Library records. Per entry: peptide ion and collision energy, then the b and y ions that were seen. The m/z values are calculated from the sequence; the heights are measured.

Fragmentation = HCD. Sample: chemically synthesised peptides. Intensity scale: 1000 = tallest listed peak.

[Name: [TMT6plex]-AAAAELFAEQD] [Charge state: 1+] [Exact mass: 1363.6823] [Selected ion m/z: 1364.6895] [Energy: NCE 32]
m/z              интенсивность    отнесение
--------------------------------------------------
262.103          30               y(2)
301.207          240              b(1)
372.244          310              b(2)
443.282          400              b(3)
514.319          400              b(4)
609.251          20               y(5)
643.361          1000             b(5)
756.445          640              b(6)
903.514          310              b(7)
974.551          150              b(8)
1103.593         70               b(9)

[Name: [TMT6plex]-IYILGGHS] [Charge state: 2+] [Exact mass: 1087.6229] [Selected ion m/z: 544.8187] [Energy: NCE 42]
m/z              интенсивность    отнесение
--------------------------------------------------
243.109          260              y(2)
300.130          40               y(3)
343.254          540              b(1)
357.152          70               y(4)
470.236          40               y(5)
506.318          1000             b(2)
583.320          30               y(6)
619.402          760              b(3)
732.486          270              b(4)
789.507          380              b(5)
846.529          290              b(6)

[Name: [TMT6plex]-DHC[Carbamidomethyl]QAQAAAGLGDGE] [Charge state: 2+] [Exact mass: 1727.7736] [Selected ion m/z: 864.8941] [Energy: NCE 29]
m/z              интенсивность    отнесение
--------------------------------------------------
148.060          90               y(1)
205.082          70               y(2)
320.109          190              y(3)
345.197          70               b(1)
377.130          480              y(4)
482.256          100              b(2)
490.214          120              y(5)
520.743          1000             b(7)++
547.236          200              y(6)
556.261          820              b(8)++
591.780          480              b(9)++
618.273          160              y(7)
620.291          840              b(10)++
642.287          80               b(3)
676.833          110              b(11)++
689.310          70               y(8)
705.343          110              b(12)++
760.347          30               y(9)
762.857          90               b(13)++
770.345          130              b(4)
791.367          30               b(14)++
841.382          190              b(5)
888.406          20               y(10)
969.441          280              b(6)
1040.478         300              b(7)
1111.515         350              b(8)
1182.552         250              b(9)
1239.574         140              b(10)
1352.658         100              b(11)
1409.679         30               b(12)

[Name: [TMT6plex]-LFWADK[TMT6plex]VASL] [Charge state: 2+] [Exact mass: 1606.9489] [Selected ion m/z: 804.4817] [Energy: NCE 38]
m/z              интенсивность    отнесение
--------------------------------------------------
343.254          1000             b(1)
490.323          710              b(2)
610.366          550              b(6)++
659.900          580              b(7)++
676.402          280              b(3)
695.418          380              b(8)++
738.934          400              b(9)++
746.497          570              y(5)
747.439          500              b(4)
861.524          250              y(6)
862.466          560              b(5)
932.561          240              y(7)
1118.641         270              y(8)
1265.709         260              y(9)